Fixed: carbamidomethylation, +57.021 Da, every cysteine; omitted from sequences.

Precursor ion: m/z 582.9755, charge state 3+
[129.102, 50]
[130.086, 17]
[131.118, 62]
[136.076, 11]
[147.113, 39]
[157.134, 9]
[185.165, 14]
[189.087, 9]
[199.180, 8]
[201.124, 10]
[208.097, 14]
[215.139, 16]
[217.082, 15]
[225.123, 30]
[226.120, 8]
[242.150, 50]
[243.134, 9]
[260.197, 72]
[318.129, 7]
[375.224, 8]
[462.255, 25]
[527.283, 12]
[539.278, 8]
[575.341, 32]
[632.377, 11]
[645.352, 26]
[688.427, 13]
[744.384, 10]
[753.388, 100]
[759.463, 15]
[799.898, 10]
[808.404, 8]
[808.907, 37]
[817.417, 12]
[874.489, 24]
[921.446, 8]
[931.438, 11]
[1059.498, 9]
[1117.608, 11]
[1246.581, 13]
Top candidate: LQSETADKDAIISDLK (confidence 99%)
Modifications: none
Molecular formula: C74H127N19O29
Theoretical neutral mass: 1745.9047 Da
Matched intensity: 74%
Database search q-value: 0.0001
Observed mass: 1745.905 Da
Residues whose order the peaks leave open: S3-E4, T5-A6, D7-K8
Fragment matches: y1-H2O = 129.10, y1-NH3 = 130.09, y1 = 147.11, int SE-CO = 189.09, int IS = 201.12, int SE = 217.08, b2-NH3 = 225.12, b2 = 242.15, y2 = 260.20, int SET = 318.13, y3 = 375.22, y4 = 462.26, y5 = 575.34, y12^2 = 645.35, y6 = 688.43, y14-H2O^2 = 744.38, y14^2 = 753.39, y7 = 759.46, y15-H2O^2 = 808.40, y15-NH3^2 = 808.91, y15^2 = 817.42, y8 = 874.49, b10 = 1059.50, y10 = 1117.61

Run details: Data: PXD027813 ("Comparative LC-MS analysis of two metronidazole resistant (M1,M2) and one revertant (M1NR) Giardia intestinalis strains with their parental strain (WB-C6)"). Species sampled: Giardia lamblia ATCC 50803. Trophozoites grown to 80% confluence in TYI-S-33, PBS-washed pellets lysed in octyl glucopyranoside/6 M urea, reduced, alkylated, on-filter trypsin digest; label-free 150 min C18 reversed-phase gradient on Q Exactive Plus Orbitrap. The sample: material: trophozoite cells; medium: TYI-S-33; strain: WB-C6; genotype: parental, metronidazole sensitive. The proteins had been digested by trypsin. Instrument: Q Exactive Plus, HCD.